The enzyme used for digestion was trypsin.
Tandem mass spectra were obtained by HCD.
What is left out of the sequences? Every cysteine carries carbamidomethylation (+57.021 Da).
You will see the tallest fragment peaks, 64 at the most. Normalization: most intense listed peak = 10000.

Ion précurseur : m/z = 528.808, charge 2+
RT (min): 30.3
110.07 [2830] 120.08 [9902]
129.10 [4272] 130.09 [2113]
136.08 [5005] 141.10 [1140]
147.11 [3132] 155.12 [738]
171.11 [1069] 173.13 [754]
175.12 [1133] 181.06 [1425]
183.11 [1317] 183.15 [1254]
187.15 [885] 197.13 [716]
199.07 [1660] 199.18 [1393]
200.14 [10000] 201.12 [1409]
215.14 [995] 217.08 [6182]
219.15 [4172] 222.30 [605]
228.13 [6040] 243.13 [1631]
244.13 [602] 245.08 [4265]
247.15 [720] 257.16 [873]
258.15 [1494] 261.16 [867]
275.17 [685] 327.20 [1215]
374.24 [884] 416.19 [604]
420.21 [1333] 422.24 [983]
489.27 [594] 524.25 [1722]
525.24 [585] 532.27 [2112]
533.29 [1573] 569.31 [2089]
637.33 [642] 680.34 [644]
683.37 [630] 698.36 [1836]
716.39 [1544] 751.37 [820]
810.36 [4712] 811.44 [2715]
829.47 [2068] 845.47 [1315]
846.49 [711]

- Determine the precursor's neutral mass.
  It comes to 1055.601 Da, via (m/z − 1.00728) × 2.

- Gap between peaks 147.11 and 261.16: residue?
  Spacing 114.05 -> asparagine (N), residue mass 114.04.

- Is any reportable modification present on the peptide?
  No, nothing to report.

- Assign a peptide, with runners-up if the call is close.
  NIINIDLNK [0.99]

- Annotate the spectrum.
  129.10 (y1-18), 130.09 (y1-17), 147.11 (y1), 200.14 (a2), 228.13 (b2), 261.16 (y2), 374.24 (y3), 489.27 (y4), 683.37 (b6), 716.39 (y6), 829.47 (y7)

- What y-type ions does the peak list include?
  y1, y2, y3, y4, y6 and y7.

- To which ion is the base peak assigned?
  m/z 200.14 is a2: the first 2 residues (NI), charge 1+, minus CO.

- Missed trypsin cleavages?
  There are none.

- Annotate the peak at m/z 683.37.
  The ion b6 accounts for m/z 683.37: the first 6 residues (NIINID), charge 1+.